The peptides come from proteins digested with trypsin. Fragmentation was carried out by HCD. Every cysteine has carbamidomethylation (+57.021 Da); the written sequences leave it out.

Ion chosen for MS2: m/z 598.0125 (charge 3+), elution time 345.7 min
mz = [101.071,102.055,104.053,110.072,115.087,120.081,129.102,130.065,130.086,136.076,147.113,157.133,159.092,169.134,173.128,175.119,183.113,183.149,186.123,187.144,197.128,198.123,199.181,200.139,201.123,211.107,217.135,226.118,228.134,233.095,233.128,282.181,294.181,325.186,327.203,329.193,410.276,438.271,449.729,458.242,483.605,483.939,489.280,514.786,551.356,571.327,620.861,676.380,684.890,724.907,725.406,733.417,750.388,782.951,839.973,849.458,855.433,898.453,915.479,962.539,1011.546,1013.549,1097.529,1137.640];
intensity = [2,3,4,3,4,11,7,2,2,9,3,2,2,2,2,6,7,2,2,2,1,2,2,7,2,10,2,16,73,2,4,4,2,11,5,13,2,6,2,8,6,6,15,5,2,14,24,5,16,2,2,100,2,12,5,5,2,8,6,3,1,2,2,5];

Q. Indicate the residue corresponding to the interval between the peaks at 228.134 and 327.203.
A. Subtraction gives 99.069, which matches the residue mass of valine (V) (99.068).

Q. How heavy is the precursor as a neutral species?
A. Result 1791.016 Da; calc: (m/z − 1.00728) × 3.

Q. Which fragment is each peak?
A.
175.119,y1
329.193,y3
915.479,y8
514.786,y9^2+
571.327,y10^2+
620.861,y11^2+
684.890,y12^2+
733.417,y13^2+
489.280,y13^3+
782.951,y14^2+
839.973,y15^2+
228.134,b2
327.203,b3
898.453,y8-NH3
449.729,y8-NH3^2+
1011.546,y9-NH3
676.380,y12-NH3^2+
724.907,y13-NH3^2+
211.107,b2-NH3
200.139,a2
169.134,int. VP-CO
197.128,int. VP
198.123,int. PQ-CO
226.118,int. PQ
325.186,int. VPQ
438.271,int. PQVL
551.356,int. PQVLL
101.071,Imm-Q
102.055,Imm-E
120.081,Imm-F
725.406,y13-NH3^2+ M+1

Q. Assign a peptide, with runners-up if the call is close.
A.
1. LNVPQVLLPFGREPGR - 0.99